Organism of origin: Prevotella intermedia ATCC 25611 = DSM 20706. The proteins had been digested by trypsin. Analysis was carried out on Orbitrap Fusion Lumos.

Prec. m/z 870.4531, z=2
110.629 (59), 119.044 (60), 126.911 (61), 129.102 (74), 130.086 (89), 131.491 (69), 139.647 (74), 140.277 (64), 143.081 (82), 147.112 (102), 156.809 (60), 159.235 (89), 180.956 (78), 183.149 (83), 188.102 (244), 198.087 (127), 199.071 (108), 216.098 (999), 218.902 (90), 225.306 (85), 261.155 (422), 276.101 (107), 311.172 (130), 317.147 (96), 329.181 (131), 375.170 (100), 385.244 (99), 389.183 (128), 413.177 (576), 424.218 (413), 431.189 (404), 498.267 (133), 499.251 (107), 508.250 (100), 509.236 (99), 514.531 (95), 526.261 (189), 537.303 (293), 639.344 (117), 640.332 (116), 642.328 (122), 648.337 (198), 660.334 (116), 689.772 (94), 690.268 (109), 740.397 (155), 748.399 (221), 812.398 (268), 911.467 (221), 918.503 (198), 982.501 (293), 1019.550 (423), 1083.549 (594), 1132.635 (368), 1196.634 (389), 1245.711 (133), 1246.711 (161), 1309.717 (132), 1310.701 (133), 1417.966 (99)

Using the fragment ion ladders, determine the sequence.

The precursor is at m/z 870.4531, its charge is 2+, and its neutral mass is 1738.892 Da.

y ladder, starting at 19.018 for water plus a proton, read from the C-terminus:
y1 147.112: +128.094 = K
y2 261.155: +114.043 = N
y3 424.218: +163.063 = Y
y4 537.303: +113.085 = L/I
y6 812.398: +275.095 = a gap consistent with M(+15.99) + Q
y7 911.467: +99.069 = V
y8 982.501: +71.034 = A
y9 1083.549: +101.048 = T
y10 1196.634: +113.085 = L/I
y11 1309.717: +113.083 = L/I
Beyond the last y ion, up to the whole peptide (MH+): 430.18 = an open gap

Starting from a proton (1.007), the b series reads from the N-terminus:
b2 216.098: +215.091 = a gap consistent with N + T, or Q + S
b4 431.189: +215.091 = a gap consistent with N + T, or Q + S

The steps fix <gap 215.091><gap 215.091>LLTAV<gap 275.095>LYNK, where a mass stands for residues that they leave open. Read L as L or I.

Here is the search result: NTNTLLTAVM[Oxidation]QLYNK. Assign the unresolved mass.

215.091: NT, 215.091 by calculation
215.091: NT, 215.091 by calculation
275.095: M[Oxidation]Q, 275.094 by calculation
Total: 1738.892 Da calculated, 1738.892 Da from the precursor.

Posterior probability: 99%
Labelled peaks:
- 147.112: y1
- 261.155: y2
- 424.218: y3
- 537.303: y4
- 812.398: y6
- 911.467: y7
- 982.501: y8
- 1083.549: y9
- 1196.634: y10
- 1309.717: y11
- 216.098: b2
- 431.189: b4
- 129.102: y1-H2O
- 130.086: y1-NH3
- 648.337: y5-NH3
- 748.399: y6-CH4SO
- 918.503: y8-CH4SO
- 1019.550: y9-CH4SO
- 1132.635: y10-CH4SO
- 1245.711: y11-CH4SO
- 198.087: b2-H2O
- 199.071: b2-NH3
- 413.177: b4-H2O
- 526.261: b5-H2O
- 639.344: b6-H2O
- 640.332: b6-NH3
- 740.397: b7-H2O
- 188.102: a2
- 276.101: internal M[Oxidation]Q
- 311.172: internal NTL-H2O
- 317.147: internal TNT
- 329.181: internal NTL
- 375.170: internal VM[Oxidation]Q
- 385.244: internal LTAV
- 389.183: internal M[Oxidation]QL
- 1246.711: y11-CH4SO M+1